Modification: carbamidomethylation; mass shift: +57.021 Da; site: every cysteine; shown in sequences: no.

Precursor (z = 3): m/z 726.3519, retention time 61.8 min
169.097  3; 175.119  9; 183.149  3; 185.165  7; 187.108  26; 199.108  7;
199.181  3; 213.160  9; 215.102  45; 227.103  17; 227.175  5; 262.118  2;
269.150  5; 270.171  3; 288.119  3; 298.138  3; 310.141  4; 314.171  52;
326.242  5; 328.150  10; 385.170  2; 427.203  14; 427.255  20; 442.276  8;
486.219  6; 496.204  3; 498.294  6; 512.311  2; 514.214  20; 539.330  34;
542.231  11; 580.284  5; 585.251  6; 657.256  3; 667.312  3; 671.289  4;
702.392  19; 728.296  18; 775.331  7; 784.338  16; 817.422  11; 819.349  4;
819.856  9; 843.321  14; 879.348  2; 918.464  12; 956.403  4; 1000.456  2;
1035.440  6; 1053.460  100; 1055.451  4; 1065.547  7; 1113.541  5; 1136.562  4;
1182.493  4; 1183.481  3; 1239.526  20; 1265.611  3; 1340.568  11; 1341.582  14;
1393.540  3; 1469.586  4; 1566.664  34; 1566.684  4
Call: DVVILAPETGEPLDADDHDR (near certain)
Chemical formula: C92H145N25O36; Calculated monoisotopic mass: 2176.0284 Da; Precursor mass error: +2.5 ppm; Intensity explained: 72%; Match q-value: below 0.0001; Protein match: Xylosidase/arabinosidase (SMACR_06817, A0A8S8ZLJ4); Position in protein: 206-225; Taxon: Sordaria macrospora; Neutral mass: 2176.034 Da
Marked peaks: 169.097 (int. AP) | 175.119 (y1) | 185.165 (int. VI-CO) | 187.108 (a2) | 199.108 (int. PE-CO) | 199.181 (int. IL-CO) | 213.160 (int. VI) | 215.102 (b2) | 227.103 (int. PE) | 227.175 (int. IL) | 288.119 (int. ETG) | 298.138 (int. APE) | 310.141 (int. PET-H2O) | 314.171 (b3) | 326.242 (int. VIL) | 328.150 (int. PET) | 385.170 (int. PETG) | 427.203 (y3) | 427.255 (b4) | 514.214 (int. PETGE) | 542.231 (y4) | 657.256 (y5) | 728.296 (y6) | 775.331 (y14-NH3^2) | 819.349 (y15^2) | 843.321 (y7) | 956.403 (y8) | 1035.440 (y9-H2O) | 1053.460 (y9) | 1182.493 (y10) | 1239.526 (y11) | 1340.568 (y12) | 1341.582 (y12 M+1) | 1566.664 (y14)

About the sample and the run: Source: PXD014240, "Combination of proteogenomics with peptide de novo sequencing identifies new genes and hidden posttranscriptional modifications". The sample is from Sordaria macrospora. Experimental condition: strain: R19027 (wild type); genotype: wild type; genome: PRJNA391581; material: mycelium; time: 7 days; medium: BMM liquid medium; method: trypsin digestion, pH 8. Enzyme used for proteolysis: trypsin.